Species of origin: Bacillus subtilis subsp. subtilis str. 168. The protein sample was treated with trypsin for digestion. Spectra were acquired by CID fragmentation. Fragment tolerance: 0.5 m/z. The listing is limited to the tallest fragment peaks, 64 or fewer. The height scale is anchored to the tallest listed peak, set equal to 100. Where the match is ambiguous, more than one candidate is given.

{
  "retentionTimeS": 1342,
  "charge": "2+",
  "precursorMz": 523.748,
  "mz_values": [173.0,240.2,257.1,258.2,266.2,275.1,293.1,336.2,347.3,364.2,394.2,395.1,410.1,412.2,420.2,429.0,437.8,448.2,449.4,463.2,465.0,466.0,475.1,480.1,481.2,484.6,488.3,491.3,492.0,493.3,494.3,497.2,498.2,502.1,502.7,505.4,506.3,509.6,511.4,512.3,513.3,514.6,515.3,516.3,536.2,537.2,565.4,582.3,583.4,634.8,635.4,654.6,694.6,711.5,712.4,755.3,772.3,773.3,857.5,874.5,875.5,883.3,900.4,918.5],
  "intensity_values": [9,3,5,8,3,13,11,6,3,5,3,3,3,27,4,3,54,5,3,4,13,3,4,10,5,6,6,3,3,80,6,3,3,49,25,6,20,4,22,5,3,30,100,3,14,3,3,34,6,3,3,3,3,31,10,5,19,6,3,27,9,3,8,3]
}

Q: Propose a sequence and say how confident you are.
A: [+43.0058]-EYEAVHQK
Confidence in the match: 90%
Alternative assignments: n/a

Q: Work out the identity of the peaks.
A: 437.8 y7 2+ | 582.3 y5 | 711.5 y6 | 514.6 parent-H2O 2+ | 412.2 y3 | 874.5 y7 | 511.4 y4 | 772.3 b6 | 536.2 b4 | 275.1 y2 | 712.4 y6 isotope | 173.0 b1 | 875.5 y7 isotope | 900.4 b7 | 258.2 y2-NH3 | 336.2 b2 | 583.4 y5 isotope | 773.3 b6 isotope | 257.1 y2-H2O | 512.3 y4 isotope | 857.5 y7-NH3 | 394.2 y3-H2O | 883.3 b7-NH3 | 537.2 b4 isotope